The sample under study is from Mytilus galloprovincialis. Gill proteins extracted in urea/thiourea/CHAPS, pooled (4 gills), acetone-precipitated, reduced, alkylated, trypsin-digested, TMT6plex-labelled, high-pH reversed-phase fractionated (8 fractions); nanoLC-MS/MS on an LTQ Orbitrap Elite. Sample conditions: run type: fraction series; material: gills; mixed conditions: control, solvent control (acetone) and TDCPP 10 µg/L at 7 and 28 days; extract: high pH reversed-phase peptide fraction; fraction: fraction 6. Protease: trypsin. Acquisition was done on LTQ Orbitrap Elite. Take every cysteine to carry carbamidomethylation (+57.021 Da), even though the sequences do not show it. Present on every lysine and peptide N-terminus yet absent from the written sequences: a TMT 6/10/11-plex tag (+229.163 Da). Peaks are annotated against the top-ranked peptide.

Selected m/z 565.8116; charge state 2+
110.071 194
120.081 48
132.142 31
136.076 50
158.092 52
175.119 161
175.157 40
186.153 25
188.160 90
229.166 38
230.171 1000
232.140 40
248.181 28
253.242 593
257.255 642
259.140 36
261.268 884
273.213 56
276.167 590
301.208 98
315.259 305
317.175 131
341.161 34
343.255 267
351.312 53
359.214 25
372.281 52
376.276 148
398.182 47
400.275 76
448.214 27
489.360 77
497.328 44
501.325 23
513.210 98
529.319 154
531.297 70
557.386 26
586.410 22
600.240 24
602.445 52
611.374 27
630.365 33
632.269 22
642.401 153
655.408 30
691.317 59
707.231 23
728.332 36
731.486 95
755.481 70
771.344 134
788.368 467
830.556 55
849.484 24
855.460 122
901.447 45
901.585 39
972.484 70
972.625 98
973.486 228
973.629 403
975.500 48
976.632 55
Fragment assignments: y1-NH3+ (158.092); y1+ (175.119); tag ion (230.171); y2-NH3+ (259.140); y2+ (276.167); a1+ (315.259); int(PGW) (341.161); b1+ (343.255); int(PGWG) (398.182); y4+ (448.214); b3+ (497.328); int(PGWGD) (513.210); y6+ (691.317); y7-NH3+ (771.344); y7+ (788.368); b6+ (855.460)
Leading candidate: IPGWGDTR [confident]
PTMs: only the fixed ones; Bonds covered: 6 of 7; Neutral mass: 1129.609 Da; Residues the ladder does not order: G5-D6